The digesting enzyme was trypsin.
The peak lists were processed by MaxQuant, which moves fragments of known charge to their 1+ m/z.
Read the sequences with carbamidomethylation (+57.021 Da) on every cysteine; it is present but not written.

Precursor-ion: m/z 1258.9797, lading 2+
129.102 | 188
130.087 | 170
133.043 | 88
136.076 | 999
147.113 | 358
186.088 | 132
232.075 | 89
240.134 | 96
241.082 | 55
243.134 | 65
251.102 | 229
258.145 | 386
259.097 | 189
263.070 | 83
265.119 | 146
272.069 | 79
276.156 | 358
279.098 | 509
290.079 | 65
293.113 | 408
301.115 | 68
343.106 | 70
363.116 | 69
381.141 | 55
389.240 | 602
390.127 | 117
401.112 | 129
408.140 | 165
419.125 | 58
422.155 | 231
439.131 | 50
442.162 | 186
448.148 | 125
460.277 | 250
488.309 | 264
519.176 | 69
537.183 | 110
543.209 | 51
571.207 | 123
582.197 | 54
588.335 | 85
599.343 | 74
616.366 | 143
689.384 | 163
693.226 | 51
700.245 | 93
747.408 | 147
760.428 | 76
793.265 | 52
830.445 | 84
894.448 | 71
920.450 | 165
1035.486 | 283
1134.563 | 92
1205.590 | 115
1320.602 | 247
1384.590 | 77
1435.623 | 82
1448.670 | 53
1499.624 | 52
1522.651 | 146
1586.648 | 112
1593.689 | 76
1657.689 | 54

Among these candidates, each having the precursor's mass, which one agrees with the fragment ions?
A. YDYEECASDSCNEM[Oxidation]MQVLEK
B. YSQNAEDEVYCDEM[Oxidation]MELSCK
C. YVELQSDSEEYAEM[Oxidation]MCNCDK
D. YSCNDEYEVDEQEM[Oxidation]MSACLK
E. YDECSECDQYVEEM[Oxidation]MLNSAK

(A)
Matched b and y ions by option: 15 for A, 2 for B, 1 for C, 2 for D and 3 for E.

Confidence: 98%
Assigned peaks:
mz,ion
136.076,immonium Y
389.240,y3+
279.098,b2+
293.113,internal YE
258.145,y2-H2O+
147.113,y1+
276.156,y2+
488.309,y4+
1320.602,y11-CH4SO+
422.155,internal YEE
251.102,a2+
129.102,y1-H2O+
442.162,b3+
130.087,y1-NH3+
408.140,internal DYE
747.408,y6+
265.119,internal YE-CO
1522.651,y13-CH4SO+
616.366,y5+
401.112,internal EEC-H2O
448.148,internal ECAS
571.207,b4+
390.127,internal DYE-H2O
1586.648,y13+
537.183,internal DYEE
700.245,b5+
232.075,internal CA
133.043,immonium C(cam)
830.445,y7-CH4SO+
1435.623,y12-CH4SO+
272.069,internal EC-H2O
1384.590,y11+
1593.689,y14-CH4SO+
599.343,y5-NH3+
894.448,y7+
290.079,internal EC
243.134,internal LE
419.125,internal EEC
1657.689,y14+
1499.624,y12+
543.209,a4+